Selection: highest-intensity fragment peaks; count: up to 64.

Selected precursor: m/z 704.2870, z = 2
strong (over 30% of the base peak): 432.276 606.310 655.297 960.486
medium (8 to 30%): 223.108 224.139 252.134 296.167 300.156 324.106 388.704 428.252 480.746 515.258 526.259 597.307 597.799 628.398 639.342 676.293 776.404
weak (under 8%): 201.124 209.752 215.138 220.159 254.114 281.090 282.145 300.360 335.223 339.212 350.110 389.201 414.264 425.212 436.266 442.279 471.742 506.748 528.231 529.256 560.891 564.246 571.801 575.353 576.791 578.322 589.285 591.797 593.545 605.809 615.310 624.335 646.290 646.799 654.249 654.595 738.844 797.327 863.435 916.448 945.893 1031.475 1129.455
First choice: S(ph)LS(ph)PSHLTEDR(+6) (very high)
Molecular formula: C45[13C]6H86N16O26P2 | Precursor mass error: +1.3 ppm | Bond coverage: 8 of 10 | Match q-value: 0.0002 | Protein match: Zinc finger CCCH domain-containing protein 13 (ZC3H13, Q5T200) | Protein positions: 875-885 | Protein's organism: Homo sapiens | Neutral mass: 1406.559 Da | Residues whose order the peaks leave open: S1-L2, D10-R11
Fragment matches:
960.486	y8+
655.297	parent-H3PO4++
480.746	y8++
515.258	y9-H3PO4++
639.342	y5+
296.167	y2+
526.259	y4+
388.704	y6++
776.404	y6+
863.435	y7+
571.801	y10-H3PO4++
564.246	y9++
350.110	b3-H3PO4+
471.742	y8-H2O++
425.212	y3+
1129.455	b10-H3PO4+
281.090	b2+

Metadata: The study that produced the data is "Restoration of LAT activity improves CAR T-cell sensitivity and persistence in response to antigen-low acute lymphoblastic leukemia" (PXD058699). Organism: Homo sapiens. Sample conditions: strain: Jurkat (CD22BBz CAR clone) co-incubated with NALM6; material: cells; time: 15 min co-incubation; extract: phosphopeptides (TiO2 and Fe-NTA enrichment); fraction: high pH fraction 6. Digest: trypsin. Acquisition details: instrument Q Exactive HF-X, fragmentation HCD.